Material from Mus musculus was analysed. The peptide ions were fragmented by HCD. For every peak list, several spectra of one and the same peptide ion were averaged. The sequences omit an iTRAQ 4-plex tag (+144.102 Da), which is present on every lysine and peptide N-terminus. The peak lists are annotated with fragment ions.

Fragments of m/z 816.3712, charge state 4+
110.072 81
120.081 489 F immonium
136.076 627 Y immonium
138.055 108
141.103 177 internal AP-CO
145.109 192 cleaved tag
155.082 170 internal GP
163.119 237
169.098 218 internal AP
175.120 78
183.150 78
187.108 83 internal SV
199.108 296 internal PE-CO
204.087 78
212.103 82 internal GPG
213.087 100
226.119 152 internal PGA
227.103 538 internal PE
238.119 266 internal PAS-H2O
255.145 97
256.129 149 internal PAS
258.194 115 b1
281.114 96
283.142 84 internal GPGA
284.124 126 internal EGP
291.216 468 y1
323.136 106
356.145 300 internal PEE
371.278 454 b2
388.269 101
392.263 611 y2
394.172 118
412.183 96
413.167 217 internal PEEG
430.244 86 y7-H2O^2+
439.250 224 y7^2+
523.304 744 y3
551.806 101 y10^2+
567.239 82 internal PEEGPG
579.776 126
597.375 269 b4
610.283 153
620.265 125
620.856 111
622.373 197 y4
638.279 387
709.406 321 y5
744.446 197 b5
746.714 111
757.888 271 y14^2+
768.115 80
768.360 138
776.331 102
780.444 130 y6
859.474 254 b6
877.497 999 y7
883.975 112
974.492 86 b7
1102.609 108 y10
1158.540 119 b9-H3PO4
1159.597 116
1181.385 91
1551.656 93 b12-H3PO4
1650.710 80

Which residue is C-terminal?
Lysine [K].

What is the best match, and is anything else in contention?
LLPEFDDS(ph)DYDDVPEEGPGAPASVMTK [confident]